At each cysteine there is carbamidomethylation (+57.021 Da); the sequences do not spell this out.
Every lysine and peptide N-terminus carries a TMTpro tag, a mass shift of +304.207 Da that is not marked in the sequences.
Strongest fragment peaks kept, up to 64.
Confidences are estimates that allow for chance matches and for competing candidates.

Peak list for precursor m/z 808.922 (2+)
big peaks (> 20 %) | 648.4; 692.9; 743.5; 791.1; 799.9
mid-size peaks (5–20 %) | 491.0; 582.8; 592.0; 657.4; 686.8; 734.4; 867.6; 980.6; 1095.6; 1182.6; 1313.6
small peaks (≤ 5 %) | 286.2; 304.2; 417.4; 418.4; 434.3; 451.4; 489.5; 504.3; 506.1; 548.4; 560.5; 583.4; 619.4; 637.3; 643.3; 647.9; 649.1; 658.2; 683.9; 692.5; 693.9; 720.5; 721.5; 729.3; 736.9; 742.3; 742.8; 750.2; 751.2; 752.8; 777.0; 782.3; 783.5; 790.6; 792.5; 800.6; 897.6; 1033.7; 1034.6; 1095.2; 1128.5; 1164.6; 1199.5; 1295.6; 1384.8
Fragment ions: y3-H2O (286.2); y3 (304.2); b1 (418.4); y5-H2O (504.3); y6-H2O (619.4); y6 (637.3); a4 (692.5); b4 (720.5); parent-H2O(2+) (799.9); b5 (867.6); b6 (980.6); b7 (1095.6); b8-H2O (1164.6); b8 (1182.6); b9 (1313.6); b10 (1384.8)
Assignment: LAACFLDSMATL
Confidence: 99%
Calculated monoisotopic mass: 1615.8274 Da
Intensity explained: 22%
Backbone bonds with an ion: 8 of 11
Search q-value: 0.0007
Observed mass: 1615.829 Da
Termini: one end was not made by the enzyme

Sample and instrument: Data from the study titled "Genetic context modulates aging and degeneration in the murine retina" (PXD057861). The sample is from Mus musculus. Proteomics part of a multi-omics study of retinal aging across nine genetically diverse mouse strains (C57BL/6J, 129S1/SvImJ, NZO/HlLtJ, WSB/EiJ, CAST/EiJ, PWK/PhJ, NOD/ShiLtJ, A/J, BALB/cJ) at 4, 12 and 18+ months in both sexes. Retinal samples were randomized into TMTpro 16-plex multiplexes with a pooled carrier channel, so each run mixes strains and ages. Sample conditions: material: retina; mixed conditions: nine mouse strains at 4, 12 and 18 months, both sexes, plus pooled carrier channel. Digestion protease: trypsin. MS2 spectra: CID, acquired on Orbitrap Eclipse. Fragment m/z values are accurate only to about 0.5.